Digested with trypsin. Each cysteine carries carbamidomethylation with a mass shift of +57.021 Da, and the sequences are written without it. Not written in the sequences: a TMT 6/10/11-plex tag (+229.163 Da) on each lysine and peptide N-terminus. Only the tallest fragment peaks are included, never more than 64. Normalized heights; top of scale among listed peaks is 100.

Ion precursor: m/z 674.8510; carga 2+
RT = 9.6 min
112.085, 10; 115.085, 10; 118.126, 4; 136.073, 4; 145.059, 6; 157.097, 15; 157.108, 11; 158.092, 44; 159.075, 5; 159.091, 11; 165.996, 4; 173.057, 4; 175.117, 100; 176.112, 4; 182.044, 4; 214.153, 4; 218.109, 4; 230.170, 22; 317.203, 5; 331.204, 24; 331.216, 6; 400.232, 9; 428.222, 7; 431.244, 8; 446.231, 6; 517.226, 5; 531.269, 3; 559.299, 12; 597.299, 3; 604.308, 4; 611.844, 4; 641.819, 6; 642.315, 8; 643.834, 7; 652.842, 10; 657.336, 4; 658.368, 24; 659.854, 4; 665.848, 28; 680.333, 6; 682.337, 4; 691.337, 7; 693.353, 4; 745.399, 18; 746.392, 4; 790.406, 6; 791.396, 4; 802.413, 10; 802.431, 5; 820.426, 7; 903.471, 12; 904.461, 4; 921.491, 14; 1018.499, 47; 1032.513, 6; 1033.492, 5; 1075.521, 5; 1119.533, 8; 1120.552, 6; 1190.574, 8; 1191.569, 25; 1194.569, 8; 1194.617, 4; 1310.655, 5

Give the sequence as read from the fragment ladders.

Since the precursor at m/z 674.8510 has charge 2+, its neutral mass is 1347.687 Da.

For the y series, read from the C-terminus and start from water plus a proton (19.018):
y1 175.117: +156.099 = R
y ion 331.204: +156.087 = a gap that fits R, or G + V (order open)
y ion 446.231: +115.027 = D
y ion 604.308: +158.077 = a gap that fits A + S, or G + T (order open)
y ion 691.337: +87.029 = S
y ion 790.406: +99.069 = V
y ion 1032.513: +242.107 = a gap that fits E + L/I, or N + Q (order open)
The gap from the last y ion to the whole peptide (MH+) is 316.18, which corresponds to S with the terminal +229.16

b-ion ladder, read starting at the N-terminus, from a single proton (1.007):
b1 317.203: +316.196 = S with the terminal +229.16
b2 431.244: +114.041 = N
b3 559.299: +128.055 = Q
b4 658.368: +99.069 = V
b5 745.399: +87.031 = S
b6 802.431: +57.032 = G
b7 903.471: +101.040 = T
b8 1018.499: +115.028 = D
b9 1075.521: +57.022 = G
End of the b ladder to MH+ - H2O: 255.16 = a gap that fits R + V (order open)

Across the two ladders, b 1075.521 to the complement of y 175.117: 99.06 = V

It matches SNQVSGTDGVR, which is 1347.695 Da by calculation.

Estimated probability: 99%
Identified fragments: immonium R-NH3 = 112.09; internal SG = 145.06; internal GV = 157.10; y1-H2O+ = 157.11; y1-NH3+ = 158.09; internal GT = 159.08; internal DG = 173.06; y1+ = 175.12; whole tag = 230.17; b1+ = 317.20; y3+ = 331.20; y4-H2O+ = 428.22; b2+ = 431.24; y4+ = 446.23; b3+ = 559.30; y6+ = 604.31; b4+ = 658.37; p-H2O++ = 665.85; y7+ = 691.34; b5+ = 745.40; y8+ = 790.41; b6+ = 802.43; b7+ = 903.47; b8+ = 1018.50; y10+ = 1032.51; b9+ = 1075.52